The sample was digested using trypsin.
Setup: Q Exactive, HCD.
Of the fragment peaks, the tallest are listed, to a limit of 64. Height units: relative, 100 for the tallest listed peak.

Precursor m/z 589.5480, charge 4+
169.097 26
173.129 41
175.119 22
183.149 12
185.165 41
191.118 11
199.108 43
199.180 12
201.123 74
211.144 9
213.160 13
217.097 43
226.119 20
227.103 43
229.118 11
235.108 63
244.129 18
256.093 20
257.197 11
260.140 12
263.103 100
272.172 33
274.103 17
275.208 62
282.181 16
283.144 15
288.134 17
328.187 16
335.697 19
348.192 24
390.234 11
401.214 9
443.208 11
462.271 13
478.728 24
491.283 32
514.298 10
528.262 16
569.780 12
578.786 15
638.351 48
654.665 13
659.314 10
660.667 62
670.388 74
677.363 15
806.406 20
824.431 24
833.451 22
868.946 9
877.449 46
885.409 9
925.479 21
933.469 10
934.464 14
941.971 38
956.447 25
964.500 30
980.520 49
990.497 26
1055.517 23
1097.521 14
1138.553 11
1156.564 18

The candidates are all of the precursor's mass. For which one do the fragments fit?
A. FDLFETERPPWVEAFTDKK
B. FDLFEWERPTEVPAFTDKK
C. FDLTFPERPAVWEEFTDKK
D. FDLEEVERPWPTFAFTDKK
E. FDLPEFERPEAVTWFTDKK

Select E (FDLPEFERPEAVTWFTDKK). Looking at matched b and y ions, we get 7 for A, 7 for B, 7 for C, 7 for D and 11 for E.

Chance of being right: 0.99
Assigned peaks: 235.108 (a_2+); 257.197 (y_2-H2O+); 263.103 (b_2+); 275.208 (y_2+); 348.192 (a_3+); 390.234 (y_3+); 491.283 (y_4+); 638.351 (y_5+); 659.314 (internal PEFER); 660.667 (y_16+++); 824.431 (y_6+); 877.449 (y_14++); 925.479 (y_7+); 941.971 (y_15++); 990.497 (y_16++)
Probably mixed in: GTDIPAIYQEYIEPR, 3+, precursor 588.97. Ions: 175.119 (y_1+); 272.172 (y_2+); 274.103 (b_3+); 401.214 (y_3+); 514.298 (y_4+); 677.363 (y_5+); 806.406 (y_6+); 934.464 (y_7+); 1097.521 (y_8+)